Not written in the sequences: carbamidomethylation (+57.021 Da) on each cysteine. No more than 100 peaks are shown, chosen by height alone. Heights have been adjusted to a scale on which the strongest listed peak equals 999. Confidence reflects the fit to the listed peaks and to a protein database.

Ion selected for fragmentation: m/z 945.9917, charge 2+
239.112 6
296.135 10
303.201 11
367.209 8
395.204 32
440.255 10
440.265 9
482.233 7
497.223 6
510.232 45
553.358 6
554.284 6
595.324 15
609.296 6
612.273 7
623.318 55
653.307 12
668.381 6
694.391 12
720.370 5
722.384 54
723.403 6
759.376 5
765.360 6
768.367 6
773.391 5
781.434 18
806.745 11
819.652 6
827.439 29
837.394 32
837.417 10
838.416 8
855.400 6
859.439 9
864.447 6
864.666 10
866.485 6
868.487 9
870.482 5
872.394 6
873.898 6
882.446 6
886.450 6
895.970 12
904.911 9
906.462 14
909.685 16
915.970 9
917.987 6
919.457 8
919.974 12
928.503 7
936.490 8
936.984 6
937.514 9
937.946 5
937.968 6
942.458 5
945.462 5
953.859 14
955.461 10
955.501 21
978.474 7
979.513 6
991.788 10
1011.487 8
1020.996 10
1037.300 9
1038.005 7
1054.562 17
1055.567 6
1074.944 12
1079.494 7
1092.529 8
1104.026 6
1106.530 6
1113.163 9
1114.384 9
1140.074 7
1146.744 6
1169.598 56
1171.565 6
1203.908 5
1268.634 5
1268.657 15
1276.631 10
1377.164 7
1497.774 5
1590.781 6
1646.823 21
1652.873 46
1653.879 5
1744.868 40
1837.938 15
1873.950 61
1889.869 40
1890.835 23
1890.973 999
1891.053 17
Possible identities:
1. THGVDLVDVSSGGNIHGVK (confidence 99%)
Mods: none; Formula: C80H131N25O28; Calculated monoisotopic mass: 1889.9595 Da; Mass error: +4.9 ppm; Backbone bonds with an ion: 13 of 18; Stretches of unproven order: T1-H2, G12-N14, G17-V18
What each peak is:
m/z 303.201: y3+
m/z 440.255: y4+
m/z 553.358: y5+
m/z 781.434: y8+
m/z 955.501: y10+
m/z 1054.562: y11+
m/z 1169.598: y12+
m/z 1268.657: y13+
m/z 1652.873: y17+
m/z 239.112: b2+
m/z 296.135: b3+
m/z 395.204: b4+
m/z 510.232: b5+
m/z 623.318: b6+
m/z 722.384: b7+
m/z 837.417: b8+
m/z 936.490: b9+
m/z 1744.868: b18+
m/z 886.450: y18-H2O++
m/z 1092.529: b11-H2O+
m/z 367.209: a4+
m/z 595.324: a6+
m/z 694.391: a7+
m/z 1890.973: precursor+
m/z 838.416: b8+ 13C
m/z 1055.567: y11+ 13C
m/z 1653.879: y17+ 13C

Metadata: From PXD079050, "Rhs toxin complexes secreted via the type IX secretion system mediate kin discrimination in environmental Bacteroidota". The biological source of the sample is Chryseobacterium nematophagum. Sample details: material: culture supernatant (secreted proteins); time: overnight culture; extract: TCA precipitation. The proteins were cleaved with trypsin. Recorded on timsTOF HT.